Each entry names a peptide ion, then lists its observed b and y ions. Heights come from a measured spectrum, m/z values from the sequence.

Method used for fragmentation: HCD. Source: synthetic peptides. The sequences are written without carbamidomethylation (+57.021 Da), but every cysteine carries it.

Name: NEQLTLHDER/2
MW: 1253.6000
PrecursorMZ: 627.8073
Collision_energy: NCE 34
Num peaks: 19
175.119 37 y1
244.093 36 b2
304.162 94 y2
335.169 4 y5^2
372.151 49 b3
385.693 7 y6^2
419.188 19 y3
442.235 2 y7^2
485.235 7 b4
506.265 7 y8^2
556.247 48 y4
570.786 5 y9^2
586.283 2 b5
669.331 44 y5
770.379 100 y6
836.426 11 b7
883.463 78 y7
951.453 8 b8
1011.522 46 y8

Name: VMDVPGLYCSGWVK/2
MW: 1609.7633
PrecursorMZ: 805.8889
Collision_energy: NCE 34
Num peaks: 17
147.113 12 y1
231.116 28 b2
246.181 5 y2
346.143 100 b3
445.212 2 b4
489.282 6 y4
576.314 7 y5
583.787 15 y10^2
633.321 3 y11^2
736.345 11 y6
899.408 14 y7
1012.492 5 y8
1069.514 16 y9
1166.566 85 y10
1265.635 3 y11
1380.662 5 y12
1511.702 2 y13

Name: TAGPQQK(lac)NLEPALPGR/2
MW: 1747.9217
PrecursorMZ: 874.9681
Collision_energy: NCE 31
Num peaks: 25
173.092 10 b2
175.119 16 y1
230.114 7 b3
232.140 4 y2
329.193 100 y3
442.277 6 y4
449.225 1 b8^2
455.225 1 b5
513.314 3 y5
610.367 73 y6
647.859 3 y11^2
654.333 1 b12^2
760.415 9 y13^2
783.400 3 b7
788.926 1 y14^2
852.494 9 y8
966.537 21 y9
1010.527 1 b9
1139.569 2 b10
1166.653 14 y10
1236.622 1 b11
1294.711 9 y11
1307.659 1 b12
1420.743 1 b13
1422.770 2 y12

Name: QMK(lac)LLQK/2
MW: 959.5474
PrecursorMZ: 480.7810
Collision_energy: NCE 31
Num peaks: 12
147.113 100 y1
260.106 14 b2
275.171 44 y2
351.231 14 y5^2
388.255 57 y3
407.728 1 b6^2
416.752 14 y6^2
501.340 62 y4
573.307 15 b4
701.456 49 y5
814.449 2 b6
832.496 12 y6

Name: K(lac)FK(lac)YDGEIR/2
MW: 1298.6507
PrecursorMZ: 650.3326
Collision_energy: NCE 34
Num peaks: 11
175.119 27 y1
288.203 30 y2
348.192 24 b2
417.246 2 y3
474.267 50 y4
476.740 4 y7^2
548.308 33 b3
589.294 30 y5
752.357 80 y6
952.473 100 y7
1099.542 46 y8

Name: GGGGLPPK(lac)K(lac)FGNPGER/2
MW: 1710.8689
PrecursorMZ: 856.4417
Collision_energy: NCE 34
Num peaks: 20
115.050 4 b2
172.072 4 b3
175.119 44 y1
229.093 55 b4
342.177 14 b5
361.183 3 y3
439.230 7 b6
458.236 41 y4
572.279 6 y5
588.804 5 y9^2
629.300 26 y6
637.330 27 y10^2
685.857 100 y11^2
736.399 5 b8
776.369 38 y7
799.420 2 y14^2
976.485 29 y8
1176.601 9 y9
1273.654 30 y10
1370.706 62 y11